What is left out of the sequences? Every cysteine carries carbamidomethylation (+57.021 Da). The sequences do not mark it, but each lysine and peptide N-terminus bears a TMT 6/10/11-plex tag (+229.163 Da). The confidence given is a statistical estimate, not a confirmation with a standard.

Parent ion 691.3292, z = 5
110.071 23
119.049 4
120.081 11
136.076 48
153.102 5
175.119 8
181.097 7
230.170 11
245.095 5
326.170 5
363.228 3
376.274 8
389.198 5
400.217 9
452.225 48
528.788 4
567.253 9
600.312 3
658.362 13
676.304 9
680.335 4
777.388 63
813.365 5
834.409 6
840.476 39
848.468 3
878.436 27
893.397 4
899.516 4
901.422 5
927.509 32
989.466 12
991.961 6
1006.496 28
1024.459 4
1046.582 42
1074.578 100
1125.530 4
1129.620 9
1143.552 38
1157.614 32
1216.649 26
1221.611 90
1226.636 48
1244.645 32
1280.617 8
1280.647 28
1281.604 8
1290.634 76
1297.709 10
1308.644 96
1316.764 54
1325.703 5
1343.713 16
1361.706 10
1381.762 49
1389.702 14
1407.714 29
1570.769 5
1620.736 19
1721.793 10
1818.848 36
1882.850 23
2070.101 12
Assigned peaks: {"110.071": "imm. H", "120.081": "imm. F", "136.076": "imm. Y", "175.119": "y1", "230.170": "intact tag", "245.095": "int(PM[Oxidation])", "326.170": "int(PLD)", "363.228": "b4^2", "389.198": "y6^2", "452.225": "y3", "528.788": "b7-H2O^2", "567.253": "y4", "680.335": "y5", "777.388": "y6", "840.476": "b5", "878.436": "y7", "893.397": "y14^2", "899.516": "a6", "927.509": "b6", "989.466": "y8-NH3", "1006.496": "y8", "1046.582": "a7", "1074.578": "b7", "1143.552": "y9", "1157.614": "b8-CH4SO", "1221.611": "b8", "1244.645": "b9-CH4SO", "1280.617": "y10", "1280.647": "a9", "1290.634": "b9-H2O", "1308.644": "b9", "1343.713": "b10-CH4SO", "1389.702": "b10-H2O", "1407.714": "b10", "1570.769": "b11", "1620.736": "y13-H2O", "1721.793": "y14-CH4SO", "1818.848": "y15-CH4SO", "1882.850": "y15"}
Match: LRPEDSFM[Oxidation]SVYPM[Oxidation]QTEHHQTPLDYNR [99%]
Mods: oxidation on M8 and oxidation on M13
Chemical formula: C147[13C]4H227N40[15N]O48S2
Mass error: -0.9 ppm
Matched intensity: 77%
Species: Homo sapiens
Precursor neutral mass: 3451.610 Da
Order taken from the database: L1-E4, M13-E16, Y24-N25

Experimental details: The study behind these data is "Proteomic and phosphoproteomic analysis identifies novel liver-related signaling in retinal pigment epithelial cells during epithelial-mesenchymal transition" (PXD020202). Sample source (organism): Homo sapiens. Experimental condition: strain: hiPSC-derived retinal pigment epithelium (from IMR-90 fibroblast iPSCs); material: cells. For digestion, trypsin was used. The experiment used Q Exactive as its mass spectrometer. Peaks come from MaxQuant's processed lists, in which most multiply charged fragments are given as 1+.